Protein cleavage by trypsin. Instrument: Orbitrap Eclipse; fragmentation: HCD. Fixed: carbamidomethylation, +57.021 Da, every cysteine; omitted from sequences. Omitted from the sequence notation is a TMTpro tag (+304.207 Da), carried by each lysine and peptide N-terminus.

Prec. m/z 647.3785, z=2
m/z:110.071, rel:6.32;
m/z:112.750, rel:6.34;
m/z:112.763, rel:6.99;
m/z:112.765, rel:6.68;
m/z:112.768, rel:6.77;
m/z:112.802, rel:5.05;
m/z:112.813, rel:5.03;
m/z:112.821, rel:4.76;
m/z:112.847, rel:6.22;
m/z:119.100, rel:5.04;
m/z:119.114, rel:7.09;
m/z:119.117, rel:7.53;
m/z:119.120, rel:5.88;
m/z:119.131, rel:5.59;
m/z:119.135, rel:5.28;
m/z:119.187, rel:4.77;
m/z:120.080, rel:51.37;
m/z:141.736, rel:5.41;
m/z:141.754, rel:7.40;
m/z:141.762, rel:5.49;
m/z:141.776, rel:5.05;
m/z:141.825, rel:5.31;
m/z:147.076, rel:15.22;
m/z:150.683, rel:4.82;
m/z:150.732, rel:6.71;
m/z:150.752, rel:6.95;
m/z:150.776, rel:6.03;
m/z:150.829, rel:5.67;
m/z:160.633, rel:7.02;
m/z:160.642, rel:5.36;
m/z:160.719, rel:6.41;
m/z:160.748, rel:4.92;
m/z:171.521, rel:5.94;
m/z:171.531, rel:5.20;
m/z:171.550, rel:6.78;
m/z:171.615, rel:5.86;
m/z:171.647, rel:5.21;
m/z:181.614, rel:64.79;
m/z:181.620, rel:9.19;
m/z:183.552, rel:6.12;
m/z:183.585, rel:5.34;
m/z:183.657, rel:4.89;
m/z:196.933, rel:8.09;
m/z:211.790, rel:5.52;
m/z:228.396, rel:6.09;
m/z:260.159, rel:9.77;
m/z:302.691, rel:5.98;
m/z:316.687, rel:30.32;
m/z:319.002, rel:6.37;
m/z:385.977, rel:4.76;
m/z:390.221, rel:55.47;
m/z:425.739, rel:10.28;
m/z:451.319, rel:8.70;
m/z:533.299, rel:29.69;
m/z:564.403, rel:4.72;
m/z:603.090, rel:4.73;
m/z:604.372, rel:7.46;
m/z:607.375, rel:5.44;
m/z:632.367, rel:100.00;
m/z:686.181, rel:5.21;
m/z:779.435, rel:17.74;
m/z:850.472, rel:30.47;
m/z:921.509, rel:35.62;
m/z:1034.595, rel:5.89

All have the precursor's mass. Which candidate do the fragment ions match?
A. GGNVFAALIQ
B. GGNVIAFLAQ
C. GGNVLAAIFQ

A
Matched b and y ions stand at 8 for A, 3 for B and 3 for C.

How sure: confident
Explained peaks: {"imm. F": 120.080, "y1+": 147.076, "y2+": 260.159, "b3+": 533.299, "a4+": 604.372, "b4+": 632.367, "b5+": 779.435, "b6+": 850.472, "b7+": 921.509, "b8+": 1034.595}